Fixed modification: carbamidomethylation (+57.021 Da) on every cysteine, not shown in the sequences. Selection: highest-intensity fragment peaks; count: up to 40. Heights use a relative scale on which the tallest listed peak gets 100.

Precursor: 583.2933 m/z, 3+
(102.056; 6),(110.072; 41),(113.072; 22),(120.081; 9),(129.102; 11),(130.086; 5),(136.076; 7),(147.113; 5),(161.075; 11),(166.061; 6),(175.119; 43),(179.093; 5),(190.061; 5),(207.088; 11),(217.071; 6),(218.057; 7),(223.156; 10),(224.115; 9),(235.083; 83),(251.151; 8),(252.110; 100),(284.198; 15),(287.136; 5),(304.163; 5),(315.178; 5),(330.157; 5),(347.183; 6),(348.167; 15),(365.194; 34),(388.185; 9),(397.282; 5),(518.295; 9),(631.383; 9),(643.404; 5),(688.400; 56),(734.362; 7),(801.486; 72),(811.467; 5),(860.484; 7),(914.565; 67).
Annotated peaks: 102.056 E immonium | 175.119 y_1 | 518.295 y_4 | 734.362 y_6
ID: VVCTIGPASESEETLR
Confidence: tentative, 60%
Alternatives: another sequence or form, tentative, 40%
Likely co-fragmented peptide: NHLIGIITER (2+, m/z 583.34): 252.110 b_2 | 304.163 y_2 | 365.194 b_3 | 688.400 y_6 | 801.486 y_7 | 914.565 y_8

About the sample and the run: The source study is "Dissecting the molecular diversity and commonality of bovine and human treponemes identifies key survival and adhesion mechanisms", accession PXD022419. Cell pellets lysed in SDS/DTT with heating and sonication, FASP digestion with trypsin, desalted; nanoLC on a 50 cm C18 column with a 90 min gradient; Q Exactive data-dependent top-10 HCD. The sample: material: cell pellet. The enzyme used for digestion was trypsin. Data acquired on Q Exactive.